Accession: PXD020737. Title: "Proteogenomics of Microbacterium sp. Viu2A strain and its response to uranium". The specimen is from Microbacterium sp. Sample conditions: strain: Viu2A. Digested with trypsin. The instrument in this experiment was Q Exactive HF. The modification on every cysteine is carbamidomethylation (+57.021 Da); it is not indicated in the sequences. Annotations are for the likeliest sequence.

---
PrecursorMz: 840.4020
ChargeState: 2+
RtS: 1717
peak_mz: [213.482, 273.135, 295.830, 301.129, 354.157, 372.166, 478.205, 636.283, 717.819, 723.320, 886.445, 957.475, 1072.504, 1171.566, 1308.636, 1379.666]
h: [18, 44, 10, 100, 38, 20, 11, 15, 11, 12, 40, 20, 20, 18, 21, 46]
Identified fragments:
y8+ 886.45
y9+ +A 957.48
y10+ +D 1072.50
y11+ +V 1171.57
y12+ +H 1308.64
y13+ +A 1379.67
b2+ +HY 301.13
b3+ +A 372.17
b6+ +HVD 723.32
b12++ 636.28
b13++ +Y 717.82
b3-H2O+ 354.16
a2+ 273.14
int PGHAD 478.21
Proposed peptides:
  HYAHVDAPGHADYVK - 99%
Elemental formula: C76H106N22O22
Error: +2.5 ppm
Intensity explained: 94%
Cleavages seen: 8 of 14
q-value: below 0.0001
Protein match: Elongation factor Tu (tuf, A0ACD4B3X4)
Protein positions: 79-93